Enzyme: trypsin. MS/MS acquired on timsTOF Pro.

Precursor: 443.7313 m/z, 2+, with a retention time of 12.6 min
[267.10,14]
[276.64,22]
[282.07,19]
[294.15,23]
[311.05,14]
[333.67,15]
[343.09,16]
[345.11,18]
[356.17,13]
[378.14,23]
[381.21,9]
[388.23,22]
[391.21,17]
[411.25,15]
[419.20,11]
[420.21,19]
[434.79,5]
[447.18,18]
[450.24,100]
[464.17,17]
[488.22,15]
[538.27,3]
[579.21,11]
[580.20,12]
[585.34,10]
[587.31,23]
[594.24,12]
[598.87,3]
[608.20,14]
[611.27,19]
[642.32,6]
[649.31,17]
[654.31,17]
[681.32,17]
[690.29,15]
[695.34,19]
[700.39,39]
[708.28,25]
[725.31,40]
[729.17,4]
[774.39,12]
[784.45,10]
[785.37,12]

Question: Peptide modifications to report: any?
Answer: No, none to report.

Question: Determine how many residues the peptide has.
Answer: Length: 7 residues.

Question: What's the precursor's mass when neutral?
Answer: Taking the proton mass 1.00728 off the m/z and then multiplying by 2 gives 885.448 Da.

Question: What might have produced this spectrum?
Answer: EGLHQFR (probable)

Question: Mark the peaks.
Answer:
| m/z | ion |
|---|---|
| 294.15 | y4^2 |
| 419.20 | b4-H2O |
| 450.24 | y3 |
| 587.31 | y4 |
| 700.39 | y5 |

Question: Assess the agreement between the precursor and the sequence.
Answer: We calculate m/z 443.7301, so the error is +2.6 ppm.